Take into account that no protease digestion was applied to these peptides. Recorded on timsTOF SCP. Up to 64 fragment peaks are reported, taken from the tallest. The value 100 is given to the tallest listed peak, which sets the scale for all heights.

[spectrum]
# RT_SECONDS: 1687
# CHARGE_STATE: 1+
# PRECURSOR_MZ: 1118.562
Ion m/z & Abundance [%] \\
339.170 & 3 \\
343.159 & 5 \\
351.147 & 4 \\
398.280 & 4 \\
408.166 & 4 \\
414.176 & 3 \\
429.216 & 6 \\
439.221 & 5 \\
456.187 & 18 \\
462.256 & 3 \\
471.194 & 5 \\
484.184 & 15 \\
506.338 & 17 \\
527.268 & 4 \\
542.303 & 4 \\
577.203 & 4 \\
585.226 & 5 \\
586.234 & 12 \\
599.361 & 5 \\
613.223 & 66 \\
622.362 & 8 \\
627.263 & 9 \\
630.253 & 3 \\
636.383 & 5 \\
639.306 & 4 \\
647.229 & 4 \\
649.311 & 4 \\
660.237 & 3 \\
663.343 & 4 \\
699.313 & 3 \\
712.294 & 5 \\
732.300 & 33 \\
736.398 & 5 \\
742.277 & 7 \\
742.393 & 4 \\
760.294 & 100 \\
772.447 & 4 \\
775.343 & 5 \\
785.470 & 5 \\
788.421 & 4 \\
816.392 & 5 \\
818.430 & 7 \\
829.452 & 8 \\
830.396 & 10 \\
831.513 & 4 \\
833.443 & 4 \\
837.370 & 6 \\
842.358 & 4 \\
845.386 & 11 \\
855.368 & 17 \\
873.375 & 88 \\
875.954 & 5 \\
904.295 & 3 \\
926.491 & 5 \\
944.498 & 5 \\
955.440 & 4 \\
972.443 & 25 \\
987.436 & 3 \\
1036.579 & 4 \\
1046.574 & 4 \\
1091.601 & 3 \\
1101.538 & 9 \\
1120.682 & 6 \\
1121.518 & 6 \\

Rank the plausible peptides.
SSDGHEFIVK
Match confidence: 99%

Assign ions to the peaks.
506.338  y(4)
772.447  y(6)
829.452  y(7)
944.498  y(8)
484.184  b(5)
613.223  b(6)
760.294  b(7)
873.375  b(8)
972.443  b(9)
926.491  y(8)-18
742.277  b(7)-18
855.368  b(8)-18
456.187  a(5)
585.226  a(6)
732.300  a(7)
845.386  a(8)
1101.538  p-17
414.176  HEF internal
471.194  GHEF internal
527.268  HEFI internal

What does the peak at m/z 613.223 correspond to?
The signal at m/z 613.223 corresponds to b(6), namely the first 6 residues (SSDGHE), charge 1+.